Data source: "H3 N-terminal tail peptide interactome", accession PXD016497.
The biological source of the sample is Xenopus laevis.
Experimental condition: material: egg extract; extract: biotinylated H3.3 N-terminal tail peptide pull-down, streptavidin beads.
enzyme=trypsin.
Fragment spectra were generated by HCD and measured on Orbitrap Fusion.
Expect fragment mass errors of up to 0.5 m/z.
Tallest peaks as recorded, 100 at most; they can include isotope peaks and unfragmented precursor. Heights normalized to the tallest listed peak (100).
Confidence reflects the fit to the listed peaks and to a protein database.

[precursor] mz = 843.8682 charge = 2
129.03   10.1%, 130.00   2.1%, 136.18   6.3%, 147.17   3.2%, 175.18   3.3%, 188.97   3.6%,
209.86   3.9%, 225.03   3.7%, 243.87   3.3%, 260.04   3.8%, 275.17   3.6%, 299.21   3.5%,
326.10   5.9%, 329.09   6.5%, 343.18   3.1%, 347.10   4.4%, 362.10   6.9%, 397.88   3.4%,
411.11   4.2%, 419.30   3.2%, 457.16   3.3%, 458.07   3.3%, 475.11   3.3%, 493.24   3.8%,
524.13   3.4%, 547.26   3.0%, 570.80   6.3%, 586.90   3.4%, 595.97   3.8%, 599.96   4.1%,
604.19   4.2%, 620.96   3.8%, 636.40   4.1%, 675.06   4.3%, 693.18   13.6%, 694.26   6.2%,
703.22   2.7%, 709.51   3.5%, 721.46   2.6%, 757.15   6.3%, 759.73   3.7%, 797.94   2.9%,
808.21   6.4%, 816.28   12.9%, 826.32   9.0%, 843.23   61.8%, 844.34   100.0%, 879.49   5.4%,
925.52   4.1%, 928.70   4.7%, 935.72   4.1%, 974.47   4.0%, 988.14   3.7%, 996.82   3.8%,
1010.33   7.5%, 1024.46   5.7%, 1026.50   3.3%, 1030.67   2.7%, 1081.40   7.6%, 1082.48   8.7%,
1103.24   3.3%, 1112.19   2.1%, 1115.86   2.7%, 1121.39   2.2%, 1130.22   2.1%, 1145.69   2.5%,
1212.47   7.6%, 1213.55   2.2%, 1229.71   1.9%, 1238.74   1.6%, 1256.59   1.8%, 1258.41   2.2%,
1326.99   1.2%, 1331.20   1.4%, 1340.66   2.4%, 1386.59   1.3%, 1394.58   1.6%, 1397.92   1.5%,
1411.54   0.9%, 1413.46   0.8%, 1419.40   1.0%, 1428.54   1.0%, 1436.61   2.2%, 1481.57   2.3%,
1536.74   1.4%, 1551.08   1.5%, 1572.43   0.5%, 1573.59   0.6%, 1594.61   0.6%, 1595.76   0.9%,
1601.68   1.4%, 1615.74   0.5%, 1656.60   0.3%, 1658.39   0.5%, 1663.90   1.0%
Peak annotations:
129.03: y1-H2O
136.18: immonium Y
147.17: y1
188.97: b2
260.04: b3
275.17: y2
329.09: b4-H2O
347.10: b4
362.10: y3
457.16: b5-H2O
475.11: b5
693.18: y6
694.26: y6 iso1
879.49: y8
1010.33: y9
1081.40: y10
1212.47: y11
1213.55: y11 iso1
1481.57: y14-NH3
Putative peptide: MGASQMAMADPYASQK (99%)
Modifications: none
Monoisotopic mass: 1685.7211 Da
Error: +0.4 ppm
Backbone bonds with an ion: 11 of 15
Protein match: RRM domain-containing protein (sfpq.S, A0A974DIL1)
Position in protein: 565-580
Order not fixed by the main ion series: M1-G2, A9-D10, P11-A13